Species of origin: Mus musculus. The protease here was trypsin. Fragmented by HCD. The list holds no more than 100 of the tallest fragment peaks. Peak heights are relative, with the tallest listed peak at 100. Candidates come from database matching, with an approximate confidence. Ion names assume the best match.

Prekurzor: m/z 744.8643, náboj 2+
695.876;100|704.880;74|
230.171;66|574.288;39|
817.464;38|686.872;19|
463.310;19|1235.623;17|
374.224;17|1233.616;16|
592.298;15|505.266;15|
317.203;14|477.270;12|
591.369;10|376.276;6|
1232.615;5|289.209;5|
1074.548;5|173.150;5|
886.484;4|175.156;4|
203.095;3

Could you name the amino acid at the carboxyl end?
K, lysine.

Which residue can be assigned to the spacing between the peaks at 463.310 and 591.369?
Observed difference: 128.059. Matching residue: glutamine (Q). Residue mass: 128.059.

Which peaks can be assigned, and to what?
m/z 376.276: y1 +K(+229.16)
m/z 463.310: y2 +S
m/z 591.369: y3 +Q
m/z 817.464: y5 +PE
m/z 317.203: b1 +(+229.16)-S
m/z 374.224: b2 +G
m/z 505.266: b3 +M
m/z 886.484: y6-H3PO4
m/z 1074.548: y8-H3PO4
m/z 574.288: b4-H3PO4
m/z 289.209: a1
m/z 477.270: a3
m/z 695.876: parent-H3PO4^2
m/z 230.171: cleaved tag

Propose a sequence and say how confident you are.
(+229.16)-SGMS(+79.97)PEQSK(+229.16) (confidence 0.99)